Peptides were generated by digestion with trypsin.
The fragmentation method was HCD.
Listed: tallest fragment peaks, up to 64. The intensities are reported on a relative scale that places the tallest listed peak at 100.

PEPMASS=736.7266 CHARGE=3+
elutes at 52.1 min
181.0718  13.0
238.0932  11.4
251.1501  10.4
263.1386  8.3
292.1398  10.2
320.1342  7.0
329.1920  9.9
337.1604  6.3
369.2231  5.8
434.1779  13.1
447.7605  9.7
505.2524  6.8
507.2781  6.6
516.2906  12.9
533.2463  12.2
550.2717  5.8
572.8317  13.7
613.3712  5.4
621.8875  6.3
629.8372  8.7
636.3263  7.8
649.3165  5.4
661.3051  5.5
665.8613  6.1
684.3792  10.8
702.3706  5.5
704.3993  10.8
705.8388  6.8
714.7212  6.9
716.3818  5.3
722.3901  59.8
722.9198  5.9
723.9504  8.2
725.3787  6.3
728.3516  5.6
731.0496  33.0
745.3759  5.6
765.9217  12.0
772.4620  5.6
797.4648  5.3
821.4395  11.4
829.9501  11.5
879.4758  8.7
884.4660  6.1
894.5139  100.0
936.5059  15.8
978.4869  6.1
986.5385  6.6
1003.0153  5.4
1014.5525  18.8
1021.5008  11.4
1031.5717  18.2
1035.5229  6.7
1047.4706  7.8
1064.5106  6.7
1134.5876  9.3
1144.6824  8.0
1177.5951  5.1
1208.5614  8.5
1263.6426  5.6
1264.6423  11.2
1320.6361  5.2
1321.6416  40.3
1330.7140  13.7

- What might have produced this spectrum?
  (carb)-HGVNVQSIADIHPIQVQPGR [very high]

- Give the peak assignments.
  b1 181.07, b2 238.09, int IH 251.15, y3 329.19, b3 337.16, b4-NH3 434.18, y8 2+ 447.76, y9 2+ 516.29, b5-NH3 533.25, b5 550.27, y10 2+ 572.83, b12-NH3 2+ 649.32, b6-NH3 661.31, y12 2+ 665.86, y6 684.38, precursor-NH3 3+ 731.05, y14 2+ 765.92, y7 797.46, y15-NH3 2+ 821.44, y15 2+ 829.95, y8 894.51, y17 2+ 936.51, y19 2+ 1014.55, y9 1031.57, b10 1064.51, b11 1177.60, y12 1330.71

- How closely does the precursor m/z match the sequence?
  Theoretical m/z = 736.7259, thus error = +0.9 ppm.